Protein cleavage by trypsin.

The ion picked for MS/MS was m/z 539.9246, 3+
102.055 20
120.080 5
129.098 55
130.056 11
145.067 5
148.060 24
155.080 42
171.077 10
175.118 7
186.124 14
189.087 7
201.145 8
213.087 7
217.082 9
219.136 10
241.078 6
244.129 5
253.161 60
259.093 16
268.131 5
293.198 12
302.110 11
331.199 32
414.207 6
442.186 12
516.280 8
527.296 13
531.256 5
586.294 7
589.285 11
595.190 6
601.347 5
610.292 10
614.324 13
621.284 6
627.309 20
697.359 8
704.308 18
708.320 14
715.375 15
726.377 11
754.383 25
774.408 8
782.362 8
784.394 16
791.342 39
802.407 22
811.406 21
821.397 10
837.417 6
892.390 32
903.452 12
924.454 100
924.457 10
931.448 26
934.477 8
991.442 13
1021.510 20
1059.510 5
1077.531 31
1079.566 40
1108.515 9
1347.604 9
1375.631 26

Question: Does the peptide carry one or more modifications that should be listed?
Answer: No, there is none to report.

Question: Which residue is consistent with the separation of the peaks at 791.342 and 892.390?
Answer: Here the gap is 101.048, a match for threonine (T) with its residue mass of 101.048.

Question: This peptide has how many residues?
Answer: It has 15 residues.

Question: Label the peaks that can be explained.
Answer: 331.199 y3 +PSK, 589.285 y5 +EE, 704.308 y6 +D, 791.342 y7 +S, 892.390 y8 +T, 186.124 b2 +GK, 627.309 b6, 726.377 b7 +V, 102.055 immonium E

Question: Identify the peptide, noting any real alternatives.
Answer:
  GKPDTQVTSDEEPSK 99%

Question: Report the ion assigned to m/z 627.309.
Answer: The peak at m/z 627.309 comes from b6, that is, the first 6 residues (GKPDTQ), charge 1+.

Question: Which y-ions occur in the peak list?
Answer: y3, y5, y6, y7 and y8.